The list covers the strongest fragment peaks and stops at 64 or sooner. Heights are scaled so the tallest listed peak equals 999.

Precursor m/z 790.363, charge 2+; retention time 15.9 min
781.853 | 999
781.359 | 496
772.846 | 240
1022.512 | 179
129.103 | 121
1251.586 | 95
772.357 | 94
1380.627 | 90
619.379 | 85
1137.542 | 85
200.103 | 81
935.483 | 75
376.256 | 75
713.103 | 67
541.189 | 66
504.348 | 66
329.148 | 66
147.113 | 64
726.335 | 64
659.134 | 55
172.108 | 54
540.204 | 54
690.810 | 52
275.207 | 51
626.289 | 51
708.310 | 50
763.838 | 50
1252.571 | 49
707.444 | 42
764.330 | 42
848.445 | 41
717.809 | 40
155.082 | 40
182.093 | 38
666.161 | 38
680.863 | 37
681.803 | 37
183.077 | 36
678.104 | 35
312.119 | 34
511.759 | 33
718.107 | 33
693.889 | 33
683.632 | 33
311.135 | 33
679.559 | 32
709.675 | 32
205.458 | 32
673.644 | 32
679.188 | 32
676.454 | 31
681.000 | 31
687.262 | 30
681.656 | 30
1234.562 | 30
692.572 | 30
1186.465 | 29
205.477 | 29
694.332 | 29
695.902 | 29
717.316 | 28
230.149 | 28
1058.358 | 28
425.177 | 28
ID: QAENDSSNDDKTKK, 0.99
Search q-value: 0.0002 | Protein match: Serrate RNA effector molecule homolog (SRRT, Q9BXP5) | Measured neutral mass: 1578.711 Da | Order taken from the database: N8-D9
Fragment ions: 129.10 y1-H2O | 147.11 y1 | 172.11 a2 | 182.09 b2-H2O | 183.08 b2-NH3 | 200.10 b2 | 230.15 internal KT | 275.21 y2 | 311.14 b3-H2O | 312.12 b3-NH3 | 329.15 b3 | 376.26 y3 | 425.18 b4-H2O | 504.35 y4 | 511.76 y9^2 | 540.20 b5-H2O | 541.19 b5-NH3 | 619.38 y5 | 626.29 y11^2 | 681.80 y12-H2O^2 | 690.81 y12^2 | 708.31 b13-H2O^2 | 717.32 b13^2 | 726.34 y13^2 | 781.36 prec-H2O^2 | 781.85 prec-NH3^2 | 848.45 y7 | 935.48 y8 | 1022.51 y9 | 1058.36 b10-H2O | 1137.54 y10 | 1186.47 b11-H2O | 1234.56 y11-NH3 | 1251.59 y11 | 1380.63 y12

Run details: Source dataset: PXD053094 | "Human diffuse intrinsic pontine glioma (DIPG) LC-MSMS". Sample origin: Homo sapiens. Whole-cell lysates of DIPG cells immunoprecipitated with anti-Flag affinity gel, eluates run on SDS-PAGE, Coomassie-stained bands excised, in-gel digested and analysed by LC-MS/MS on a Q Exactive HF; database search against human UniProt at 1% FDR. The sample: material: anti-Flag immunoprecipitate from whole-cell lysate; extract: Flag affinity pull-down, SDS-PAGE gel bands. Digestion protease: trypsin. Instrument used: Q Exactive HF. Fragmentation used: HCD.